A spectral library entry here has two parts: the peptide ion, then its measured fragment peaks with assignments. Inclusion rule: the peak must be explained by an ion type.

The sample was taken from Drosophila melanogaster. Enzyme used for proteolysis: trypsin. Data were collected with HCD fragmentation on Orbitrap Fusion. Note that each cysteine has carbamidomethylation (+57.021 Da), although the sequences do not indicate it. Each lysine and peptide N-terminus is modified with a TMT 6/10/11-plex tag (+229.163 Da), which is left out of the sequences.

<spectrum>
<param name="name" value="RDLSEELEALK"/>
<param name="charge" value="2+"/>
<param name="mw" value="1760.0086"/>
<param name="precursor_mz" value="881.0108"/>
<moz>872.498 230.170 376.275 1201.625 560.397 1357.749 872.005 501.299 959.497 1375.749 489.360 386.271 802.523 689.440 830.457 1260.724 1385.744 1184.598 942.472 484.271 1272.662 931.567 1173.630 636.834</moz>
<i>100 85 65 30 29 25 24 22 20 17 16 16 15 15 15 15 14 14 13 13 12 11 11 10</i>
<assignment>"precursor-17(2+)" "whole tag" "y(1)" "b(8)" "y(3)" "y(10)-18" "precursor-18(2+)" "b(2)" "b(6)" "y(10)" "y(2)" "b(1)" "y(5)" "y(4)" "b(5)" "y(9)" "b(10)" "b(8)-17" "b(6)-17" "b(2)-17" "b(9)" "y(6)" "a(8)" "b(9)(2+)"</assignment>
</spectrum>
Confidence in the match: 99%

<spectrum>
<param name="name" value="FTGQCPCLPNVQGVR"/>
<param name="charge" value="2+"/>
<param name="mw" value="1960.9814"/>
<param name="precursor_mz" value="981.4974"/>
<moz>230.169 1139.600 769.429 823.395 377.238 663.365 1585.755 175.118 1484.707 795.401 1299.626 1193.564 1080.476 349.243 1165.572 212.103 1052.486 635.370 478.286 535.307 450.291 882.513 311.170 459.268 972.986 752.403 371.175 1427.674 558.336</moz>
<i>100 53 53 37 37 35 33 33 31 30 30 27 26 24 20 19 18 16 14 11 10 10 10 9 9 9 9 8 7</i>
<assignment>"whole tag" "y(10)" "y(7)" "b(5)" "b(1)" "b(4)" "y(14)" "y(1)" "y(13)" "a(5)" "y(11)" "b(8)" "b(7)" "a(1)" "a(8)" "internal PN" "a(7)" "a(4)" "b(2)" "b(3)" "a(2)" "y(8)" "internal PNV" "y(4)" "precursor-17(2+)" "y(7)-17" "internal PCL" "y(12)" "y(5)"</assignment>
</spectrum>
Confidence in the match: 99%

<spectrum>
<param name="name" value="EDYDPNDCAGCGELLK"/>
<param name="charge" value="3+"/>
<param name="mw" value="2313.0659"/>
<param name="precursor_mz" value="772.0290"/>
<moz>752.329 376.275 489.359 230.170 788.507 1078.450 602.443 133.043 327.129 474.240 637.303 1005.560 731.484 136.076 963.423 446.245 212.103 218.059 347.102 1238.482 734.317 948.536</moz>
<i>100 42 29 20 18 16 16 12 11 11 9 8 7 7 7 6 6 6 6 5 5 5</i>
<assignment>"b(4)" "y(1)" "y(2)" "whole tag" "y(5)" "b(7)" "y(3)" "immonium C(cam)" "internal DPN" "b(2)" "b(3)" "y(7)" "y(4)" "immonium Y" "b(6)" "a(2)" "internal PN" "internal GC" "internal DCA" "b(8)" "b(4)-18" "y(6)"</assignment>
</spectrum>
Confidence in the match: 99%

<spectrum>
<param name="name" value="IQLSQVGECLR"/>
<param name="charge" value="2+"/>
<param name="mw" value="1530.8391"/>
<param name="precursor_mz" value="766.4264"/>
<moz>230.169 175.119 288.202 343.253 1189.595 1084.619 315.259 898.564 799.488 471.313 948.458</moz>
<i>100 36 20 17 16 16 16 15 14 13 12</i>
<assignment>"whole tag" "y(1)" "y(2)" "b(1)" "y(10)" "b(8)" "a(1)" "b(6)" "b(5)" "b(2)" "y(8)"</assignment>
</spectrum>
Confidence in the match: 99%

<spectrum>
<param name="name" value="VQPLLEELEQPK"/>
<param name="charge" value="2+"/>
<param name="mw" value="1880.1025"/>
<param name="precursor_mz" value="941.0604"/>
<moz>230.170 473.329 457.298 329.239 301.243 376.276 667.434 780.515 1280.733 1038.605 371.192 453.269 429.302</moz>
<i>100 51 45 34 30 28 20 16 15 13 11 11 10</i>
<assignment>"whole tag" "y(2)" "b(2)" "b(1)" "a(1)" "y(1)" "b(4)" "b(5)" "b(9)" "b(7)" "internal LEQ" "internal PLLE" "a(2)"</assignment>
</spectrum>
Confidence in the match: 99%